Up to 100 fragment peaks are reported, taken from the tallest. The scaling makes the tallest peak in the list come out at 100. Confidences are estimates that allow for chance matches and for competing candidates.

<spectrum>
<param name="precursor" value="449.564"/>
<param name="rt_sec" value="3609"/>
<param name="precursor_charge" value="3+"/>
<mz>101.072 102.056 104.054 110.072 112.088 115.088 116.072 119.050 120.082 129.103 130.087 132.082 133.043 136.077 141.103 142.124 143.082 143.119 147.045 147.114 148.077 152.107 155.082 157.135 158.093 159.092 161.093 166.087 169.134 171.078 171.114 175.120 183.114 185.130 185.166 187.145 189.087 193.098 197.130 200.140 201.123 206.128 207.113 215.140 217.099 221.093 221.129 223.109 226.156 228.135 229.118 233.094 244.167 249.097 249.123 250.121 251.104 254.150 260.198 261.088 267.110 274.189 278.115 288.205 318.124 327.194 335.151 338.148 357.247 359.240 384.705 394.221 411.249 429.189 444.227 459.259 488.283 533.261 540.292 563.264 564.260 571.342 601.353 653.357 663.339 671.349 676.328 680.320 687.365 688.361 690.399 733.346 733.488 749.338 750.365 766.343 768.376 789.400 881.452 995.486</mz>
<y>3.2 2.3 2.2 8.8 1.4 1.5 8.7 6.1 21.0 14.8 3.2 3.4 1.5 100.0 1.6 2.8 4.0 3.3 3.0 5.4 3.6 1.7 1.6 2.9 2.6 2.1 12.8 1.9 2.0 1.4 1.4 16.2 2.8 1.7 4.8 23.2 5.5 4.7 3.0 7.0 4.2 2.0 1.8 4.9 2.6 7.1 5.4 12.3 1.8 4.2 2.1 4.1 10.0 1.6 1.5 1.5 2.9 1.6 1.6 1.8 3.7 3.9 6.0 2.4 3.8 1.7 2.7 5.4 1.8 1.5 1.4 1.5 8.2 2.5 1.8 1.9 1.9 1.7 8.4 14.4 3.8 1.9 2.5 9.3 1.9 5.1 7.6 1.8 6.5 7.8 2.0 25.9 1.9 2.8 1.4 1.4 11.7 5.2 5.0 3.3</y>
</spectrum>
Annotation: 175.120 -> y1 +R, 274.189 -> y2 +V, 411.249 -> y3 +H, 206.128 -> y3²⁺, 540.292 -> y4 +E, 327.194 -> y5²⁺ +I, 384.705 -> y6²⁺ +D, 189.087 -> b2 +TS, 158.093 -> y1-NH3, 394.221 -> y3-NH3, 171.078 -> b2-H2O, 161.093 -> a2, 102.056 -> imm E, 110.072 -> imm H, 112.088 -> imm R-NH3, 136.077 -> imm Y
Match: TSYNLDIEHVR (confidence 0.99)
Mods: none | Elemental formula: C58H91N17O20 | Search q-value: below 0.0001 | Taxon: Candida albicans | Neutral mass: 1345.670 Da | Stretches of unproven order: T1-S2, Y3-L5

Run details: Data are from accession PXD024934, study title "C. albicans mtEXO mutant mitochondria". organism=Candida albicans. The digesting enzyme was trypsin. How were the spectra acquired? On LTQ Orbitrap Elite, using HCD.